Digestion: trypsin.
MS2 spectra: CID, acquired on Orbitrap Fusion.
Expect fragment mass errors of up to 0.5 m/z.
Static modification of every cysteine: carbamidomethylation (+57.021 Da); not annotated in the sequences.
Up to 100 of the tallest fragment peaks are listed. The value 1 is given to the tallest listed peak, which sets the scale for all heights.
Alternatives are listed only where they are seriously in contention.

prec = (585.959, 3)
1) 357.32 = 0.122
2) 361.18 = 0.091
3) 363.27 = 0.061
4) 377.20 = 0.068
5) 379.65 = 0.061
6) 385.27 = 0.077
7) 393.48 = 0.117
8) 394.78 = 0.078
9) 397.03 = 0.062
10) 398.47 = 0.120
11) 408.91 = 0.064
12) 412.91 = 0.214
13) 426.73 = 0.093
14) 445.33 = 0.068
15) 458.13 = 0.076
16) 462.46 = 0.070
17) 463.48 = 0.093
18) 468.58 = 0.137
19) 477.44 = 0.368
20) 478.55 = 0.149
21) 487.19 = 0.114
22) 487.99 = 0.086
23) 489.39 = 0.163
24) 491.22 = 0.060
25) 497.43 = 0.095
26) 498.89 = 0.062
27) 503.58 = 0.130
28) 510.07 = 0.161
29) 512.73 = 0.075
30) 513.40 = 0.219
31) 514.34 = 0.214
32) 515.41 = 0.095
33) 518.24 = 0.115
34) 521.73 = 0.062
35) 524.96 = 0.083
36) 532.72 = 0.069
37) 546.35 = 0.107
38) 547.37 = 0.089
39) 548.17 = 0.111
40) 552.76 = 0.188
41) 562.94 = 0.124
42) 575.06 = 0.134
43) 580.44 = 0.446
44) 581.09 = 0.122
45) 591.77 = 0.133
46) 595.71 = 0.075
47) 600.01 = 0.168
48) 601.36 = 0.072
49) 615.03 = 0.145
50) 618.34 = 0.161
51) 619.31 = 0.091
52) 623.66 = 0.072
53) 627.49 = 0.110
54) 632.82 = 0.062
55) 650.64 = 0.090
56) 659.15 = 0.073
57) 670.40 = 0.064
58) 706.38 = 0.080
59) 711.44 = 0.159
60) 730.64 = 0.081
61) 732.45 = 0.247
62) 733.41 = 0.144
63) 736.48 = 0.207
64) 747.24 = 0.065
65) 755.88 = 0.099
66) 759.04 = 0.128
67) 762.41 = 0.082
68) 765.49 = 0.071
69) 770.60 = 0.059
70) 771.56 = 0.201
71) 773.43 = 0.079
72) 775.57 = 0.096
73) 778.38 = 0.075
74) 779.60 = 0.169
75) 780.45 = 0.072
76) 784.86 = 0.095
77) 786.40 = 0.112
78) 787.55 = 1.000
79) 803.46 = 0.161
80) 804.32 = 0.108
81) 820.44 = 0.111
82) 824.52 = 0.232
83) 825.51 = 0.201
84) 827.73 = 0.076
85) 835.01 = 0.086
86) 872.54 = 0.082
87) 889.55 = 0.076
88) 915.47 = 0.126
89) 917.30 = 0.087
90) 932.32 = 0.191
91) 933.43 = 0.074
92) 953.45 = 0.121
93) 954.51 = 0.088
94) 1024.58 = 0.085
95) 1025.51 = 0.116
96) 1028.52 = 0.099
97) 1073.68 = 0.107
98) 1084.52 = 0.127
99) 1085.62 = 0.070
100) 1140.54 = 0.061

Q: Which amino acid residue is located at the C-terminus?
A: Arginine (R).

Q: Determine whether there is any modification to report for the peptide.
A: No, none to report.

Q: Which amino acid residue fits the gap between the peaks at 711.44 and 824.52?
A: Spacing 113.08 -> leucine or isoleucine (L/I), residue mass 113.08.

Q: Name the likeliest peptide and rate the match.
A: TPLRQDLEANEQDAR, 99%

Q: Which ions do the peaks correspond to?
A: 361.18 y3, 412.91 b7^2+, 477.44 b8^2+, 489.39 y4, 581.09 y10^2+, 601.36 y5-NH3, 618.34 y5, 711.44 b6, 732.45 y6, 733.41 y6 isotope, 755.88 b13^2+, 779.60 y13^2+, 803.46 y7, 804.32 y7 isotope, 824.52 b7, 1024.58 b9

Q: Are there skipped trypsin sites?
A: 1, C-terminal to R4.

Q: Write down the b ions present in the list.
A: b6, b7, b8, b9 and b13.